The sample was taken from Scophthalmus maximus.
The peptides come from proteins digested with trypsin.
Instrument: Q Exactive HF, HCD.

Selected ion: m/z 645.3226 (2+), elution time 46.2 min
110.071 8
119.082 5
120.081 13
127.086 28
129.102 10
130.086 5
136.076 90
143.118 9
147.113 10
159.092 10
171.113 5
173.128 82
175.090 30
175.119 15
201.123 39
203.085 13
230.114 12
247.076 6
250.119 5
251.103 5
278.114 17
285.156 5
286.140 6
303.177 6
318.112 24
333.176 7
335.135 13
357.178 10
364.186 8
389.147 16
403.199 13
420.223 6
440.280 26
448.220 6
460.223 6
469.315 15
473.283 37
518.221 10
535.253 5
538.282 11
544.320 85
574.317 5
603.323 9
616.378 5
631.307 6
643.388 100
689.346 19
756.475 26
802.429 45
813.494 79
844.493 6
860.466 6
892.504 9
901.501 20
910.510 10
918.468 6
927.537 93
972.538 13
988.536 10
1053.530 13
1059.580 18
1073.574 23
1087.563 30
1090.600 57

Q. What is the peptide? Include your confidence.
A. AMDAVLDQLADK [0.99]

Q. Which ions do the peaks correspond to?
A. 147.113 y1, 333.176 y3, 574.317 y5, 689.346 y6, 802.429 y7, 901.501 y8, 972.538 y9, 1087.563 y10, 203.085 b2, 318.112 b3, 389.147 b4, 129.102 y1-H2O, 130.086 y1-NH3, 175.090 a2
Probable second peptide in the scan: SLYNGLVAGLQR [z=2] - 175.119 y1, 201.123 b2, 303.177 y2, 364.186 b3, 473.283 y4, 535.253 b5, 544.320 y5, 643.388 y6, 756.475 y7, 813.494 y8, 927.537 y9, 1090.600 y10